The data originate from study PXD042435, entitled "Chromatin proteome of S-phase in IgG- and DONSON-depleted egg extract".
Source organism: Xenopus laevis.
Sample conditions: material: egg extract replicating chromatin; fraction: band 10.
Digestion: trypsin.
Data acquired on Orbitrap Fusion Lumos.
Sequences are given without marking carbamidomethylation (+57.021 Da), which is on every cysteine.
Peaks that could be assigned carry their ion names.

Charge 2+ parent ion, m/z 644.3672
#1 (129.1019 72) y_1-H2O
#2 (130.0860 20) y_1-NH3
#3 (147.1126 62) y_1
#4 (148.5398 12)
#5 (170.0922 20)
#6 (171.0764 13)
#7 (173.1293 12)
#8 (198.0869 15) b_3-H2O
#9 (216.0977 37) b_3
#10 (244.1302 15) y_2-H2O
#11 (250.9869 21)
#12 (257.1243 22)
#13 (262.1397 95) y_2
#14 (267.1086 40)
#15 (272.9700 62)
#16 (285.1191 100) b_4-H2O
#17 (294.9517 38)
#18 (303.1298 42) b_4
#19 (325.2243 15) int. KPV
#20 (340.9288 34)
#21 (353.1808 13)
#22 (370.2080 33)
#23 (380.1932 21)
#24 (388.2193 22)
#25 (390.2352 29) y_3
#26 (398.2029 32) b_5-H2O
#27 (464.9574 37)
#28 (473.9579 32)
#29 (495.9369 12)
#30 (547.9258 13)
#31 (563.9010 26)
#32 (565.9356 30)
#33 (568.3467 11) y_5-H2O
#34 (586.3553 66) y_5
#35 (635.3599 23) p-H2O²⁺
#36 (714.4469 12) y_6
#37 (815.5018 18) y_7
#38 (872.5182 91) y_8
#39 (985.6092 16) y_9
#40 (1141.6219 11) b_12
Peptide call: GGTSIGTKPVKDK, probability 99%
Modified residues: none
Elemental formula: C55H98N16O19
Calculated monoisotopic mass: 1286.7194 Da
Explained intensity: 60%
Source protein: Replication factor C subunit 4 (rfc4.L, Q76LD2)
Location: 7-19
Organism: Xenopus laevis
Precursor neutral mass: 1286.720 Da
Order not shown by the fragments: G1-T3, P9-V10